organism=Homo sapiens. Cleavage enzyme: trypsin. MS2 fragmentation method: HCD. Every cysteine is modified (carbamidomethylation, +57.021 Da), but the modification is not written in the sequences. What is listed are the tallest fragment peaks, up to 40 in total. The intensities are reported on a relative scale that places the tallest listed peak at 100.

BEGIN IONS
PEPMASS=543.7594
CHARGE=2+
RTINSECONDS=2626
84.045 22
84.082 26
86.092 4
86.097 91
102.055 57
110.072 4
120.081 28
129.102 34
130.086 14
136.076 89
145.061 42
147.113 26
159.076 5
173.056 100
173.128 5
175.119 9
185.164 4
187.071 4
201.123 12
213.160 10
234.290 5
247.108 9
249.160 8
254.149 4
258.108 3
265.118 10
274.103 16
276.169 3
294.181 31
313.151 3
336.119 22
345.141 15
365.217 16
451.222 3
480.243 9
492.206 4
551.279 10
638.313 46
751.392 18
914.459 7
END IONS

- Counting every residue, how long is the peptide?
  9 residues long.

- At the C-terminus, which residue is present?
  Lysine [K].

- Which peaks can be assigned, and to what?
  84.045: imm E-H2O
84.082: imm K-NH3
86.097: imm L/I
102.055: imm E
120.081: imm F
129.102: y1-H2O
130.086: y1-NH3
136.076: imm Y
145.061: a1
147.113: y1
159.076: internal-SA
173.056: b1
173.128: internal-LS-CO
187.071: internal-AD
201.123: internal-LS
258.108: internal-ADA
274.103: internal-SAD
276.169: y2-H2O
294.181: y2
336.119: b2
345.141: internal-SADA
365.217: y3
480.243: y4
551.279: y5
638.313: y6
751.392: y7
914.459: y8

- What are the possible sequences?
  [Carbamyl]-EYLSADAFK
Assignment confidence: 99%